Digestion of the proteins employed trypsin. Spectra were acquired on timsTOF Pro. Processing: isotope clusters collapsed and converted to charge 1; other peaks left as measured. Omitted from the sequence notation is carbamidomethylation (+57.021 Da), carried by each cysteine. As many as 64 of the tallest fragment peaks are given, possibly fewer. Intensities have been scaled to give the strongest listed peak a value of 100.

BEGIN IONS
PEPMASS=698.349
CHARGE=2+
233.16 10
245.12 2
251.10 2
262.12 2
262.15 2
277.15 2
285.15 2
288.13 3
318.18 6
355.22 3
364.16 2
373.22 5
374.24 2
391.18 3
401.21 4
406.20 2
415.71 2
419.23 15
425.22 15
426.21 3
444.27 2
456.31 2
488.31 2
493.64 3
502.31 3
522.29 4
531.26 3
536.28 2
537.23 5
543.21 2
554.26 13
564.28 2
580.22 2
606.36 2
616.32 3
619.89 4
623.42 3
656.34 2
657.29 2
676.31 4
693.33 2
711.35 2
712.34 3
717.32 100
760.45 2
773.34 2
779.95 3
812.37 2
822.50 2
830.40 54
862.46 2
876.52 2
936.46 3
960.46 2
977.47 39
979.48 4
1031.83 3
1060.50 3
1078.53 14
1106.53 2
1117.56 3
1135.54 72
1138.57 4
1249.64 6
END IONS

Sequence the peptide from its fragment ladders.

In neutral form, the 2+ precursor at m/z 698.349 has a mass of 1394.683 Da.

y series, C-terminal end first, starting from the mass of water plus a proton (19.018):
y2 262.15: +243.13 = a gap, perhaps D + K, or R + S
y3 425.22: +163.07 = Y
y4 554.26: +129.04 = E
y5 717.32: +163.06 = Y
y6 830.40: +113.08 = L/I
y7 977.47: +147.07 = F
y8 1078.53: +101.06 = T
y9 1135.54: +57.01 = G
From the final y ion to the whole peptide (MH+): 260.15 = a gap, perhaps F + L/I

b ladder (N-terminus first), start = proton (1.007):
b(n) 318.18: +317.17 = a gap of unknown composition
b(n) 419.23: +101.05 = T

From these steps alone: {260.15}GTFLYEY{243.13}. Each L may be isoleucine.

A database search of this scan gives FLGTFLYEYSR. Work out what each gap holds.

260.15 = FL (calculated 260.152)
243.13 = SR (calculated 243.133)
Peptide mass: 1394.687 Da (calculated).

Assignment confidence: 99%
Marked peaks: 233.16 (a2), 245.12 (y2-NH3), 251.10 (internal YS), 262.15 (y2), 318.18 (b3), 401.21 (b4-H2O), 415.71 (y6 2+), 419.23 (b4), 425.22 (y3), 531.26 (y8-NH3 2+), 537.23 (y4-NH3), 543.21 (internal YEYS), 554.26 (y4), 616.32 (y10-NH3 2+), 717.32 (y5), 830.40 (y6), 960.46 (y7-NH3), 977.47 (y7), 1060.50 (y8-H2O), 1078.53 (y8), 1135.54 (y9)